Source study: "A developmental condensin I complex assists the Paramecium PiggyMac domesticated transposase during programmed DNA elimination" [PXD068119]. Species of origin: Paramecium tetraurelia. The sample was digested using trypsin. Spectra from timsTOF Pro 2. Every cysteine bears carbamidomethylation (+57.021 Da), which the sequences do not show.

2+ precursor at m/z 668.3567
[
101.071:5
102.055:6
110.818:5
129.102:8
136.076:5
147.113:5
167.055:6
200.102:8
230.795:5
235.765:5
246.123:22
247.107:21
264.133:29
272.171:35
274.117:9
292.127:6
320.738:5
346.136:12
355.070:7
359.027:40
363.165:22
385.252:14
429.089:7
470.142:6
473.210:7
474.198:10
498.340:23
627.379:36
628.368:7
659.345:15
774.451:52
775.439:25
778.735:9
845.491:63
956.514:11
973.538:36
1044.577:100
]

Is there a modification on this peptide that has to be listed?
No, nothing to report.

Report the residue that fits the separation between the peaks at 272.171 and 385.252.
A gap of 113.081 fits leucine or isoleucine (L/I), residue mass 113.084.

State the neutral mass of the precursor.
1334.699 Da = 2 × (m/z − 1.00728).

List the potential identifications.
QYAQAFEIIPR
Estimated probability: 99%

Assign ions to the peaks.
101.071 [a1] | 102.055 [immonium E] | 136.076 [immonium Y] | 200.102 [internal-AQ] | 264.133 [a2] | 272.171 [y2] | 274.117 [b2-18] | 292.127 [b2] | 346.136 [b3-17] | 363.165 [b3] | 385.252 [y3] | 473.210 [b4-18] | 474.198 [b4-17] | 498.340 [y4] | 627.379 [y5] | 659.345 [parent-18^2+] | 774.451 [y6] | 845.491 [y7] | 956.514 [y8-17] | 973.538 [y8] | 1044.577 [y9]